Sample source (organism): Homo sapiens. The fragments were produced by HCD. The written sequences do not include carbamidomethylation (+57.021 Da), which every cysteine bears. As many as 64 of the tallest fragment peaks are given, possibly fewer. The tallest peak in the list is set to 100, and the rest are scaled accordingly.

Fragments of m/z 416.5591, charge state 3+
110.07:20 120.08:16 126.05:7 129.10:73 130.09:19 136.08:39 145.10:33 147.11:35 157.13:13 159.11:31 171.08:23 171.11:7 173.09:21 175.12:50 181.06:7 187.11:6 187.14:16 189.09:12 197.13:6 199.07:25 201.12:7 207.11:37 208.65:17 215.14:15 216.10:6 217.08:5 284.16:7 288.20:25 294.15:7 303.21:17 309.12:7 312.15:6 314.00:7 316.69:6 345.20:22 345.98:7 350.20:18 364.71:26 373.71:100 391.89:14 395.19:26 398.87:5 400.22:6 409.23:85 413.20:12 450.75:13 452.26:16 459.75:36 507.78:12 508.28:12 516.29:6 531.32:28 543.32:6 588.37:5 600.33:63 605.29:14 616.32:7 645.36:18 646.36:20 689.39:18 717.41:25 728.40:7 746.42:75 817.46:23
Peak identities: y1 at 175.12, y2 at 303.21, y3++ at 208.65, y4 at 531.32, y5++ at 316.69, y6 at 689.39, y6++ at 345.20, y7 at 746.42, y7++ at 373.71, y8 at 817.46, y8++ at 409.23, y9++ at 459.75, y10++ at 516.29, b2 at 217.08, y7-H2O++ at 364.71, y8-H2O++ at 400.22, y9-H2O++ at 450.75, y10-NH3++ at 507.78, b2-H2O at 199.07, b3-H2O at 312.15, b4-H2O at 413.20, a2 at 189.09, internal TA-CO at 145.10, internal TA at 173.09, internal LT-CO at 187.14, internal LT-H2O at 197.13, internal SL at 201.12, internal LT at 215.14, internal GGT at 216.10, y10-NH3++ isotope at 508.28
Proposed sequence: ESLTAGGTDLKR
Confidence: firm
Mods: none | Molecular formula: C51H90N16O20 | Precursor mass error: +3.0 ppm | Matched intensity: 53% | Backbone bonds with an ion: 10 of 11 | Organism: Homo sapiens